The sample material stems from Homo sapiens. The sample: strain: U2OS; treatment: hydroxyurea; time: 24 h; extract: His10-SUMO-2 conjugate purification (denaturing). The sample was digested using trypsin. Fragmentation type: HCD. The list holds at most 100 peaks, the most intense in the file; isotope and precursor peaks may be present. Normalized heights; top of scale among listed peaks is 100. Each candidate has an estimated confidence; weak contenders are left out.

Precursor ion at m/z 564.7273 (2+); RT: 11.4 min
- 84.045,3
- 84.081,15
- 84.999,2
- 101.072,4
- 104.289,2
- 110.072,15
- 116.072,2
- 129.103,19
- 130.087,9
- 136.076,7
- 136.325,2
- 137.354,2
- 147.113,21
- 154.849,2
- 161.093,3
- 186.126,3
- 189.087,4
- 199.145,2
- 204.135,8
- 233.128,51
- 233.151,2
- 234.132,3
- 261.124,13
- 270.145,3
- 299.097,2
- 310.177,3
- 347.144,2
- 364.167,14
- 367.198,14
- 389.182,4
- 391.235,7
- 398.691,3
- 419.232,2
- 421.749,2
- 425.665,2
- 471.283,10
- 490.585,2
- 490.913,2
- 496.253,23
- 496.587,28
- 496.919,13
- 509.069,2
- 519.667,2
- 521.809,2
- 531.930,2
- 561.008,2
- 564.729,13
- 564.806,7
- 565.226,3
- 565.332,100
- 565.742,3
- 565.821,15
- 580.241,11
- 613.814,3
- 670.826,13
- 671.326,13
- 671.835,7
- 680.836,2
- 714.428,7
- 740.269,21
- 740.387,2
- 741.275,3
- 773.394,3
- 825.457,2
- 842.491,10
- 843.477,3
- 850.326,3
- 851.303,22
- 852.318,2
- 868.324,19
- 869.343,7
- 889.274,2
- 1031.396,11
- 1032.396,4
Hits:
#1 PYQC(cam)SEC(cam)GK 0.80
#2 PYQC(cam)DTC(cam)GK 0.05
Peak annotations for the first candidate:
233.128: a_2
851.303: y_7-NH3
147.113: y_1
740.269: y_6
868.324: y_7
129.103: y_1-H2O
84.081: imm. K-NH3
364.167: y_3
261.124: b_2
564.729: precursor 2+
1031.396: y_8
580.241: y_5
130.087: y_1-NH3
204.135: y_2
136.076: imm. Y
1032.396: y_8 isotope
389.182: b_3
101.072: imm. Q
565.226: precursor 2+ isotope
741.275: y_6 isotope
850.326: y_7-H2O
234.132: a_2 isotope
186.126: y_2-H2O
84.045: imm. E-H2O
425.665: y_7-H2O 2+
347.144: y_3-NH3